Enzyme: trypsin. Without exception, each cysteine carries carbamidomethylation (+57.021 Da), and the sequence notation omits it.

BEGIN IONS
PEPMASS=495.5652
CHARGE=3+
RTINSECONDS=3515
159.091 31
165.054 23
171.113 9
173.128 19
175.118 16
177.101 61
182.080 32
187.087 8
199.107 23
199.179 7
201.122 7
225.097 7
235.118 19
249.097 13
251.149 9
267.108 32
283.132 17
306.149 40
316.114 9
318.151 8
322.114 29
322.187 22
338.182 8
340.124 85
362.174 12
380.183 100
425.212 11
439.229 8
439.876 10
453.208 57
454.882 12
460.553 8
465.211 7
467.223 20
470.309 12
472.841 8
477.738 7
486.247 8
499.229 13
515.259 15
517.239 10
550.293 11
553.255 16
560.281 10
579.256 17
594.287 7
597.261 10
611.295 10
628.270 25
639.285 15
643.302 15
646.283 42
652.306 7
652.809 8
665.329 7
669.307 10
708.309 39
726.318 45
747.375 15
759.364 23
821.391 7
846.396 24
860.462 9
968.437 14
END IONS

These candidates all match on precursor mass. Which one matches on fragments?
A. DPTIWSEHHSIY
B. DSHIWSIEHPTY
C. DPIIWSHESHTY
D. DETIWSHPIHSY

(B)

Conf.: secure, 99%
Assignments: 159.091 is Imm-W, 171.113 is int(PT-CO), 173.128 is int(SI-CO), 182.080 is y1, 199.107 is int(PT), 201.122 is int(SI), 225.097 is int(SH), 235.118 is int(HP), 249.097 is int(EH-H2O), 251.149 is int(HI), 267.108 is int(EH), 283.132 is y2, 322.114 is b3-H2O, 338.182 is int(SHI), 340.124 is b3, 362.174 is y3-H2O, 380.183 is y3, 425.212 is a4, 453.208 is b4, 465.211 is int(EHPT), 467.223 is int(SIEH), 499.229 is y4-H2O, 517.239 is y4, 553.255 is b9++, 611.295 is a5, 628.270 is y5-H2O, 639.285 is b5, 643.302 is b11-H2O++, 646.283 is y5, 652.306 is b11++, 652.809 is b11++ isotope, 708.309 is b6-H2O, 726.318 is b6, 759.364 is y6, 821.391 is b7-H2O, 846.396 is y7, 968.437 is b8